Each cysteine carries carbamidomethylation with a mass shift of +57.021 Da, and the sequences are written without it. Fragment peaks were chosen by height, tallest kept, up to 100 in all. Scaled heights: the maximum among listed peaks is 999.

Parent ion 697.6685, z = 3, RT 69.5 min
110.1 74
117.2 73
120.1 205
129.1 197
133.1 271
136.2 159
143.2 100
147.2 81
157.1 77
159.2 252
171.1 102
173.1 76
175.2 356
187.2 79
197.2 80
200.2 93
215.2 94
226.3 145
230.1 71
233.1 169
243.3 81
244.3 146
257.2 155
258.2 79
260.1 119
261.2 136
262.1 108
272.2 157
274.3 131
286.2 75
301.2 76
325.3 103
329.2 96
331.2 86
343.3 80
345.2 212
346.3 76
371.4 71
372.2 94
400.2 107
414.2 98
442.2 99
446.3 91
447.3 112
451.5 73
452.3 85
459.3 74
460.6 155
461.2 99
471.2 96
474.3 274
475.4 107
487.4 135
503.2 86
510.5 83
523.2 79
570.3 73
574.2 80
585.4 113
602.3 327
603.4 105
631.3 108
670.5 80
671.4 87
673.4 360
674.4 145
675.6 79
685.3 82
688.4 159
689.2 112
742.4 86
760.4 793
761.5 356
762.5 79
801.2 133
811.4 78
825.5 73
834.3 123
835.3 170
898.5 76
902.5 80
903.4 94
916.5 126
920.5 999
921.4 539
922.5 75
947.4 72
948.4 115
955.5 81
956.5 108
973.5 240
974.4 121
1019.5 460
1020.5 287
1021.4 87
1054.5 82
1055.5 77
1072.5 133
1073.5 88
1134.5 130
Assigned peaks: 175.2 y1; 274.3 y2; 345.2 y3; 173.1 y3^2; 474.3 y4; 602.3 y5; 673.4 y6; 760.4 y7; 920.5 y8; 1019.5 y9; 510.5 y9^2; 215.2 b2; 343.3 b3; 471.2 b4; 631.3 b5; 688.4 b6; 916.5 b8; 973.5 b9; 487.4 b9^2; 1072.5 b10; 157.1 y1-H2O; 257.2 y2-NH3; 742.4 y7-H2O; 903.4 y8-NH3; 898.5 b8-H2O; 955.5 b9-H2O; 1054.5 b10-H2O; 187.2 a2; 475.4 y4+i; 603.4 y5+i; 674.4 y6+i; 761.5 y7+i; 921.4 y8+i; 974.4 b9+i; 1020.5 y9+i; 1073.5 b10+i
Possible sequences:
1. LTQQCGLDGVVCSAQEAVR, 0.99
Molecular formula: C84H143N27O31S2 | Theoretical neutral mass: 2089.9885 Da | Mass error: -2.3 ppm | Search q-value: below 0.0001 | Neutral mass: 2089.984 Da | Residues whose order the peaks leave open: L1-T2, L7-D8

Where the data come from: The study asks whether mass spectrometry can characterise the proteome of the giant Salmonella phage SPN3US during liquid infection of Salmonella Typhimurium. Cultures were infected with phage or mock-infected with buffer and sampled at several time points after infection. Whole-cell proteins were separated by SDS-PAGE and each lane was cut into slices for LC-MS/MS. The sample: organism: Salmonella enterica serovar Typhimurium; material: cells; medium: M9CA medium with glucose. Protein cleavage by trypsin. Instrument used: Orbitrap Fusion Lumos. Expect fragment mass errors of up to 0.5 m/z.